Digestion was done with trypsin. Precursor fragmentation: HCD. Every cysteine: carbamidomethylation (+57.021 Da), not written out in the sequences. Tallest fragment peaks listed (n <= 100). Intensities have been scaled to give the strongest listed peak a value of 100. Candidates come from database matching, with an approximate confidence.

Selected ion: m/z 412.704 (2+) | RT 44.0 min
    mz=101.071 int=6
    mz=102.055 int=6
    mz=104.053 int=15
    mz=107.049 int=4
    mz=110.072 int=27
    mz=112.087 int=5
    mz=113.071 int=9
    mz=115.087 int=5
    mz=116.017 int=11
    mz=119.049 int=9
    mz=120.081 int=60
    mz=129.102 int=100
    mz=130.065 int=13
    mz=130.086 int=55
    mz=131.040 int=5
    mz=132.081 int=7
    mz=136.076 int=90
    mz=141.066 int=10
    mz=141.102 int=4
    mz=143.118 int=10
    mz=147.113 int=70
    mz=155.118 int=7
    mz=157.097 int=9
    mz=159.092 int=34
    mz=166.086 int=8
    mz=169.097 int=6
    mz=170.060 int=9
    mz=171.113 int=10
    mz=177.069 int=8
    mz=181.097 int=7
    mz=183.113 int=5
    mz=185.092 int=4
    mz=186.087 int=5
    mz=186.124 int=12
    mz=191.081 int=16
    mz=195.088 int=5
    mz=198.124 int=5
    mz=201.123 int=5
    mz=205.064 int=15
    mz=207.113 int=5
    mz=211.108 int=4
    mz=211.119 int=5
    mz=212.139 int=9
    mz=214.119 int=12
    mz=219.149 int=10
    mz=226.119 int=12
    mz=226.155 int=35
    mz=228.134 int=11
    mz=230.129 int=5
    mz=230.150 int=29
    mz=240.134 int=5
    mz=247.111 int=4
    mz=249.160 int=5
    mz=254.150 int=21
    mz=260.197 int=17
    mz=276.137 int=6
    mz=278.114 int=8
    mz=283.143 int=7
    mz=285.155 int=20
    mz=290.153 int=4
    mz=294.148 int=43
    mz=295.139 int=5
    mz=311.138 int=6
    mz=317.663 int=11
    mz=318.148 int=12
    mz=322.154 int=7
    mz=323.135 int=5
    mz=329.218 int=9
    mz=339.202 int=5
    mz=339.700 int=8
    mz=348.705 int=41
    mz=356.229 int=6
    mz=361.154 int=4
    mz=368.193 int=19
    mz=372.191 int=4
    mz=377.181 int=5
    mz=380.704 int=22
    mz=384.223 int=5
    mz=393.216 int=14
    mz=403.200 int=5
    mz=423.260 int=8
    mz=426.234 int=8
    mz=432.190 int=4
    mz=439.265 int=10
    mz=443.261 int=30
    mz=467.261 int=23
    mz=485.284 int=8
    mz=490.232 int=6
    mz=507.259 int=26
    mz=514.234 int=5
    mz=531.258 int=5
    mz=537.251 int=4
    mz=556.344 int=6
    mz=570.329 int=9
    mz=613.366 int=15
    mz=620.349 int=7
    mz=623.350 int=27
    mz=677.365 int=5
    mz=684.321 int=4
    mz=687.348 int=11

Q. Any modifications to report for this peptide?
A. Yes, as follows: oxidation on M1 and oxidation on M6.

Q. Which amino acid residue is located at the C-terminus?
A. Lysine, K.

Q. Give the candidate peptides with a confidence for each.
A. M[+15.9949]GINVM[+15.9949]K
Assignment confidence: 0.99

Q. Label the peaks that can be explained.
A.
104.05 → immonium M
129.10 → y1-H2O
130.09 → y1-NH3
141.07 → b2-CH4SO
147.11 → y1
177.07 → a2
205.06 → b2
230.15 → y2-CH4SO
254.15 → b3-CH4SO
276.14 → y2-H2O
285.16 → int(GIN)
290.15 → a3
294.15 → y2
318.15 → b3
329.22 → y3-CH4SO
361.15 → int(NVM[+15.9949])
368.19 → b4-CH4SO
380.70 → p-CH4SO²⁺
384.22 → int(GINV)
393.22 → y3
432.19 → b4
443.26 → y4-CH4SO
467.26 → b5-CH4SO
490.23 → y4-NH3
507.26 → y4
514.23 → b5-NH3
531.26 → b5
556.34 → y5-CH4SO
613.37 → y6-CH4SO
620.35 → y5
677.37 → y6